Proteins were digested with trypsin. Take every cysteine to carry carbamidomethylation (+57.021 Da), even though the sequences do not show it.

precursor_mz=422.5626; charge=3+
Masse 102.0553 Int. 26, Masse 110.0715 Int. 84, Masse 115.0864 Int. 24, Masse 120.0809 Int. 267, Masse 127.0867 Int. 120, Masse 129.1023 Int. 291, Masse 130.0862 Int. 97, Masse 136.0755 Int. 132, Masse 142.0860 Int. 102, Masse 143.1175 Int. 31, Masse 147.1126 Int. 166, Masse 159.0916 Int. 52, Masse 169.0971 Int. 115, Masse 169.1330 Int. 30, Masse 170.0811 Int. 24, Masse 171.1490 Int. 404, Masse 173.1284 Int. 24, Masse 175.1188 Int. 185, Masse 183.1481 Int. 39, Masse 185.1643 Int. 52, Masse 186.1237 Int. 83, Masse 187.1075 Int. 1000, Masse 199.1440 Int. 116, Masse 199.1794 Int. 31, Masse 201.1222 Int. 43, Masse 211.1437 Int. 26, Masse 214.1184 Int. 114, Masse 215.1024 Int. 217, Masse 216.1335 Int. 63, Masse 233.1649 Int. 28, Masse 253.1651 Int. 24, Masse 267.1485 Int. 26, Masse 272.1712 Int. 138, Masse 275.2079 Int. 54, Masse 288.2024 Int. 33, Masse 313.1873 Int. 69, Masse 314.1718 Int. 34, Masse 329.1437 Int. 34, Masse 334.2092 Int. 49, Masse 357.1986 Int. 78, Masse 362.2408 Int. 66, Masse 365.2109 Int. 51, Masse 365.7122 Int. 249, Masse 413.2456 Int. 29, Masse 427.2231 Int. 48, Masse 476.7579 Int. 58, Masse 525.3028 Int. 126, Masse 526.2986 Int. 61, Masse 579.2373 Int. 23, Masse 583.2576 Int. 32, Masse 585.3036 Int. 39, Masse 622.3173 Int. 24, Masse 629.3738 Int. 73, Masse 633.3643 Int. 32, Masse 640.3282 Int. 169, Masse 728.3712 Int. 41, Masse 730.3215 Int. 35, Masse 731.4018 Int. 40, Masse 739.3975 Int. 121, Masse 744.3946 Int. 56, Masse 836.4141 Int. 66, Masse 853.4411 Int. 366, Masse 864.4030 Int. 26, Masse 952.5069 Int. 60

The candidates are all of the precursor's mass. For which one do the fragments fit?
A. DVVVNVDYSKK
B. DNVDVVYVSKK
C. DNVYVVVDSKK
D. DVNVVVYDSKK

Selected: A, DVVVNVDYSKK.

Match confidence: confident
Annotated peaks:
- y1-H2O, 129.1023
- y1-NH3, 130.0862
- Y immonium, 136.0755
- y1, 147.1126
- int VV-CO, 171.1490
- int VN-CO, 186.1237
- a2, 187.1075
- int VV, 199.1440
- int VN, 214.1184
- b2, 215.1024
- int SK, 216.1335
- y2, 275.2079
- int VVN, 313.1873
- b3, 314.1718
- int NVD, 329.1437
- y3, 362.2408
- y7 2+, 427.2231
- y8 2+, 476.7579
- y4, 525.3028
- y9 2+, 526.2986
- y5-H2O, 622.3173
- y5, 640.3282
- y6, 739.3975
- y7-NH3, 836.4141
- y7, 853.4411
- y8, 952.5069